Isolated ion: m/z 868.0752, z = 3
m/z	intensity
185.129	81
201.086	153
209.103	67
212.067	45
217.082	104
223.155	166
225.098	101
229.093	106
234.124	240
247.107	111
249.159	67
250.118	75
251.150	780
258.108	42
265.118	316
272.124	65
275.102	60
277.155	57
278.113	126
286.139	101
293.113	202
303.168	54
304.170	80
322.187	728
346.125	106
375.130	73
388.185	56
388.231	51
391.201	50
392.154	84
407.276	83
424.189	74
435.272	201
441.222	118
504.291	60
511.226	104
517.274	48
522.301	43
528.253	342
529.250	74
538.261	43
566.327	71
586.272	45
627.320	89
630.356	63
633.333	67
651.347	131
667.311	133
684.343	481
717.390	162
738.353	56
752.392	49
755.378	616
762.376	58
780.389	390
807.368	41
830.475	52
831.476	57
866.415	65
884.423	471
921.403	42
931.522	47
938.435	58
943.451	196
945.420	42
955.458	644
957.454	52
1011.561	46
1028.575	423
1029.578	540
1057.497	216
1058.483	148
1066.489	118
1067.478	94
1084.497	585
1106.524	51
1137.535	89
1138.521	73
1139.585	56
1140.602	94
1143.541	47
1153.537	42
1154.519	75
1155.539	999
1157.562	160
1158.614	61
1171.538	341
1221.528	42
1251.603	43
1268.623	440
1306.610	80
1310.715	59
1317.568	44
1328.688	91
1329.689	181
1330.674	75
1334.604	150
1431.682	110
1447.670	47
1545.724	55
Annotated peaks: 441.222: y(3); 528.253: y(4); 627.320: y(5); 684.343: y(6); 755.378: y(7); 884.423: y(8); 955.458: y(9); 1084.497: y(10); 1155.539: y(11); 1268.623: y(12); 1431.682: y(13); 1545.724: y(14); 251.150: b(2); 322.187: b(3); 435.272: b(4); 522.301: b(5); 651.347: b(6); 780.389: b(7); 943.451: b(8); 1057.497: b(9); 529.250: b(9)^2+; 1171.538: b(10); 586.272: b(10)^2+; 1334.604: b(11); 424.189: y(3)-NH3; 511.226: y(4)-NH3; 667.311: y(6)-NH3; 738.353: y(7)-NH3; 866.415: y(8)-H2O; 938.435: y(9)-NH3; 1066.489: y(10)-H2O; 1067.478: y(10)-NH3; 1137.535: y(11)-H2O; 1138.521: y(11)-NH3; 1251.603: y(12)-NH3; 504.291: b(5)-H2O; 633.333: b(6)-H2O; 762.376: b(7)-H2O; 1153.537: b(10)-H2O; 1154.519: b(10)-NH3; 1317.568: b(11)-NH3; 223.155: a(2); 407.276: a(4); 752.392: a(7); 1143.541: a(10); 1306.610: a(11); 185.129: internal AI; 201.086: internal AE; 209.103: internal HA; 217.082: internal SE; 225.098: internal SH; 229.093: internal NN; 249.159: internal YL-CO; 250.118: internal YN-CO; 258.108: internal EAG; 265.118: internal EY-CO; 272.124: internal AEA; 275.102: internal EY-H2O; 277.155: internal YL; 278.113: internal YN; 293.113: internal EY; 346.125: internal SEE; 391.201: internal NYL; 392.154: internal YNN
Interpretation: LHAISEEYNNYLAEAEAGVSHER (confidence 99%)
Error: -2.2 ppm | Matched intensity: 77% | Cleavages seen: 19 of 22 | Protein's organism: Leishmania mexicana | Order taken from the database: L1-H2, H21-R23

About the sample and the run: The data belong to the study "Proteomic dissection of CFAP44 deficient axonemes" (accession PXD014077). Sample organism: Leishmania mexicana MHOM/GT/2001/U1103. Sample details: strain: MHOM/GT/2001/U1103 Cas9 T7; material: flagellar skeletons (axonemes) of promastigotes; genotype: parental (Cas9 T7); extract: detergent- and salt-insoluble flagellar skeleton fraction. Proteolysis was carried out with trypsin. Mass spectrometer: Q Exactive. Fragmentation method: HCD.